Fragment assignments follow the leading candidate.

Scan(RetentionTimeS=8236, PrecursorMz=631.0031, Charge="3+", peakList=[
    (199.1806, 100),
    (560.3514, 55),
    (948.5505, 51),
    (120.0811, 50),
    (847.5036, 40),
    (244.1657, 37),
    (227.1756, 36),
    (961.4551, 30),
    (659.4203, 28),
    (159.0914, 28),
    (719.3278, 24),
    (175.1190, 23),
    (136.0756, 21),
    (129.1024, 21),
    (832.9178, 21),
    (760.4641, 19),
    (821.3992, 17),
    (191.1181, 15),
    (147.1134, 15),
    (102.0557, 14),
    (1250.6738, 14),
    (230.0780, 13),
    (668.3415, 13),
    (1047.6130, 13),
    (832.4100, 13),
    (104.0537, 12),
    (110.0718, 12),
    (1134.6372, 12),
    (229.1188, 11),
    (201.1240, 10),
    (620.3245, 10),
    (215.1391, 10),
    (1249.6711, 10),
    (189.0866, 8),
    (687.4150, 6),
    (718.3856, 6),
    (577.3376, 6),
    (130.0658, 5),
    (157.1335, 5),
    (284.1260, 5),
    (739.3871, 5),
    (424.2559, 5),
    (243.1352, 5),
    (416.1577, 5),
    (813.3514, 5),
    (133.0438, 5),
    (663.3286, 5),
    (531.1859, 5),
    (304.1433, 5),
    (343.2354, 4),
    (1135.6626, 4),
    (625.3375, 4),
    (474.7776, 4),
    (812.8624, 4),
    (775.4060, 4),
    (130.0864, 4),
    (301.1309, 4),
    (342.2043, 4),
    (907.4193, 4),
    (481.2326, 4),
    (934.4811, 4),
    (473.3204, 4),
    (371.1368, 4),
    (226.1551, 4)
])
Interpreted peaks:
159.0914,W immonium
175.1190,y1
189.0866,internal TS
199.1806,a2
201.1240,internal VT
227.1756,b2
229.1188,internal LD
230.0780,internal DN
301.1309,internal NW
342.2043,b3
416.1577,internal DNW
424.2559,y7 2+
473.3204,y3
474.7776,y8 2+
531.1859,internal DNWD
560.3514,y4
625.3375,y11 2+
659.4203,y5
718.3856,y12 2+
760.4641,y6
775.4060,y13 2+
832.9178,y14 2+
847.5036,y7
948.5505,y8
1047.6130,y9
1134.6372,y10
1249.6711,y11
1250.6738,y11 13C
Top candidate: LLDNWDSVTSTVSK(cam)LR [medium, 75%] or none of these [very low, 25%]

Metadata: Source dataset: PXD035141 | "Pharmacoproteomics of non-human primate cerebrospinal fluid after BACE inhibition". Biological source: Macaca mulatta. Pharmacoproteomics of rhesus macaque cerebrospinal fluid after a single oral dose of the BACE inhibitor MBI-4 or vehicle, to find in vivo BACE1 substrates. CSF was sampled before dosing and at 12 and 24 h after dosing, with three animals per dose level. CSF (50 µL) digested with LysC and trypsin by FASP, desalted on C18 STAGE tips. 1 µg peptides on EASY-nLC 1000, 50 cm C18 column, 270 min gradient, Q Exactive, top 10 fragmentation, label-free quantification. Conditions of this sample: material: cerebrospinal fluid. Cleavage enzyme: trypsin. Mass spectrometer Q Exactive, fragmentation HCD.